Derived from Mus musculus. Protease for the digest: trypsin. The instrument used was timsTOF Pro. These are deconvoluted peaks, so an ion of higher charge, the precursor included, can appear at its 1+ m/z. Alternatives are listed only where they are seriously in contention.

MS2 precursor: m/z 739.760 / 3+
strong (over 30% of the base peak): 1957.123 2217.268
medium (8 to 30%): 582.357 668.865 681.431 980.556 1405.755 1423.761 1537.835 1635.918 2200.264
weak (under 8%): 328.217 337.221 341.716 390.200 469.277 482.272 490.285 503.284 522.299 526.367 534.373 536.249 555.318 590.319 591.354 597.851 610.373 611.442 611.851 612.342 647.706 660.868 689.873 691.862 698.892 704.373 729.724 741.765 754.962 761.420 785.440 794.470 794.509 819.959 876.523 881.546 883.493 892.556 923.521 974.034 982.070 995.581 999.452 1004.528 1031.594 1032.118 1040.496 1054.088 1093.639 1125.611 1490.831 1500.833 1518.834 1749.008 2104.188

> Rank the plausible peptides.
LFLEQIHVLENSLVLK[hydroxyisobutyryl]VH [fairly high, 90%]

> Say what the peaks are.
469.277 -> y3, 582.357 -> y4, 681.431 -> y5, 794.509 -> y6, 881.546 -> y7, 995.581 -> y8, 1957.123 -> y16, 2104.188 -> y17, 503.284 -> b4, 980.556 -> b8, 1093.639 -> b9, 611.851 -> b10 2+, 668.865 -> b11 2+, 1423.761 -> b12, 1635.918 -> b14, 1749.008 -> b15, 982.070 -> b16 2+, 1031.594 -> b17 2+, 785.440 -> y13-NH3 2+, 482.272 -> b8-NH3 2+, 1405.755 -> b12-H2O, 1518.834 -> b13-H2O, 2217.268 -> parent, 390.200 -> FLE internal